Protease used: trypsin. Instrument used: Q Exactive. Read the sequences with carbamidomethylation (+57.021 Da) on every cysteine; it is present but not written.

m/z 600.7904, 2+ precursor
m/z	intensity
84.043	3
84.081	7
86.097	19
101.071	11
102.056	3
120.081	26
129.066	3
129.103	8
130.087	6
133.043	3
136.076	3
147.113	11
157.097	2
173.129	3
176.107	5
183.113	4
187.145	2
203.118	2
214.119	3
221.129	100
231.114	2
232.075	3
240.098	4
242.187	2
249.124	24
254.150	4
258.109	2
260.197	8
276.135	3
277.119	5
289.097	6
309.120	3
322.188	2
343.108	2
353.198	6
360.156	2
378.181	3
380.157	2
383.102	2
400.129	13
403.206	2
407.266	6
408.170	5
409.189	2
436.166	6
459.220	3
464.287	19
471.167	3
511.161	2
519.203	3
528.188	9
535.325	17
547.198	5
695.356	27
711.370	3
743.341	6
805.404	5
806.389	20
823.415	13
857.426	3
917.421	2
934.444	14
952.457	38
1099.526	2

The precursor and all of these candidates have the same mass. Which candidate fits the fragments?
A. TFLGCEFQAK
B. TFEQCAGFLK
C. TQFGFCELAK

TFEQCAGFLK, labeled B.

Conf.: 0.99
What each peak is:
- imm(E-H2O), 84.043
- imm(K-NH3), 84.081
- imm(L/I), 86.097
- imm(Q), 101.071
- imm(E), 102.056
- imm(F), 120.081
- int. AG, 129.066
- y1-H2O, 129.103
- y1-NH3, 130.087
- imm(C(cam)), 133.043
- y1, 147.113
- a2, 221.129
- b2-H2O, 231.114
- int. CA, 232.075
- int. EQ-H2O, 240.098
- y2-H2O, 242.187
- b2, 249.124
- int. EQ, 258.109
- y2, 260.197
- int. AGF, 276.135
- int. FE, 277.119
- int. QC, 289.097
- b3-H2O, 360.156
- y3, 407.266
- int. CAGF, 436.166
- y4, 464.287
- y5, 535.325
- y6, 695.356
- y7-NH3, 806.389
- y7, 823.415
- y8-H2O, 934.444
- y8, 952.457
- y9, 1099.526